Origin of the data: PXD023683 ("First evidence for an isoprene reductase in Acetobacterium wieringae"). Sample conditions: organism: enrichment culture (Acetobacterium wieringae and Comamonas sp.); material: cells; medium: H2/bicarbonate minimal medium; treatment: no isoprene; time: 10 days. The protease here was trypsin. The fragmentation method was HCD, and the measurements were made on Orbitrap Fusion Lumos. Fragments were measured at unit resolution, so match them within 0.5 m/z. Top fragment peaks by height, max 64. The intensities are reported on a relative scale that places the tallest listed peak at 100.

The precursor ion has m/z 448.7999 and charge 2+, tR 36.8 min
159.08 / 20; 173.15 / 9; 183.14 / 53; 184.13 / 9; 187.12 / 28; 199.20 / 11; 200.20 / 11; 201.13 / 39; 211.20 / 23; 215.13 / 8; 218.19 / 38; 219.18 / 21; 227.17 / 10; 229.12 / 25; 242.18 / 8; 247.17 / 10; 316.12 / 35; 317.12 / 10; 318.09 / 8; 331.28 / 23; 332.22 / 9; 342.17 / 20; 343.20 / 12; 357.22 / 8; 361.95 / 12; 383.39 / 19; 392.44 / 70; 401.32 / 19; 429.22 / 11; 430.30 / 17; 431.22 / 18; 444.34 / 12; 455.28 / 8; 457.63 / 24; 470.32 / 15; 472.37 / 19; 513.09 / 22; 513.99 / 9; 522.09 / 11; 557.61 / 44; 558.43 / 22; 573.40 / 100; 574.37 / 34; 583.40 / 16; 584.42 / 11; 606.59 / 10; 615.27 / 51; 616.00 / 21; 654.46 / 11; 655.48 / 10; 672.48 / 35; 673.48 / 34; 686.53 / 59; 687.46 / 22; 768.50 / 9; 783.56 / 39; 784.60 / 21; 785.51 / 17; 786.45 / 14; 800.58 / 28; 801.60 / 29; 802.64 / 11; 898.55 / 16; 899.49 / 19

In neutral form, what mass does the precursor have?
Using (m/z − 1.00728) × 2, the mass is 895.585 Da.

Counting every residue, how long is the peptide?
Residues: 8.

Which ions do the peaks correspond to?
401.32,y3
472.37,y4
573.40,y5
686.53,y6
783.56,y7
392.44,y7(2+)
211.20,b2
183.14,a2
383.39,y3-18 or y7-18(2+)
574.37,y5 isotope
687.46,y6 isotope
784.60,y7 isotope

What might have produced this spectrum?
LPITALIR, almost certain, 98%

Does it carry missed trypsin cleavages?
No.